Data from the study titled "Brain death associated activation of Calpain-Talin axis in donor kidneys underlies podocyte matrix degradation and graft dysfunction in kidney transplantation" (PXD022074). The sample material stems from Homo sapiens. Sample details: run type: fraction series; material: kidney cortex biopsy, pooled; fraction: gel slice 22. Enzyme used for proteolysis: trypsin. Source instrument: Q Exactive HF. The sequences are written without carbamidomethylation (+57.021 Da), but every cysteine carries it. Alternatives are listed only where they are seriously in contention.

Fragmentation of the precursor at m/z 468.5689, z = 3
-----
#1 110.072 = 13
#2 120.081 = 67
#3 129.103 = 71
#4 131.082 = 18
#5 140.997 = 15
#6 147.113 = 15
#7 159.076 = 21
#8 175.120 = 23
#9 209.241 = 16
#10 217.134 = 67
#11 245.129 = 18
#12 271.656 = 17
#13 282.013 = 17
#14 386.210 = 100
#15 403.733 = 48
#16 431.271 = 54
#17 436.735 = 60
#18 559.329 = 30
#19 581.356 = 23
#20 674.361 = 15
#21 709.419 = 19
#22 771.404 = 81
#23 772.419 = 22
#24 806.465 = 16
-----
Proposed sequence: GTPFETPDQGKAR
Posterior probability: 99%
Modified residues: none
Formula: C60H94N18O21
Calculated monoisotopic mass: 1402.6841 Da
Mass error: +0.6 ppm
Observed mass: 1402.685 Da
Stretches of unproven order: G1-T2, P3-E5, G10-A12
Ions assigned:
-----
#1 110.072 = 13 (?)
#2 120.081 = 67 (F immonium)
#3 129.103 = 71 (?)
#4 131.082 = 18 (a2)
#5 140.997 = 15 (?)
#6 147.113 = 15 (?)
#7 159.076 = 21 (b2)
#8 175.120 = 23 (y1)
#9 209.241 = 16 (?)
#10 217.134 = 67 (internal-PF-CO)
#11 245.129 = 18 (internal-PF)
#12 271.656 = 17 (y5-NH3++)
#13 282.013 = 17 (?)
#14 386.210 = 100 (y7++)
#15 403.733 = 48 (?)
#16 431.271 = 54 (y4)
#17 436.735 = 60 (y8++)
#18 559.329 = 30 (y5)
#19 581.356 = 23 (?)
#20 674.361 = 15 (y6)
#21 709.419 = 19 (?)
#22 771.404 = 81 (y7)
#23 772.419 = 22 (?)
#24 806.465 = 16 (?)
-----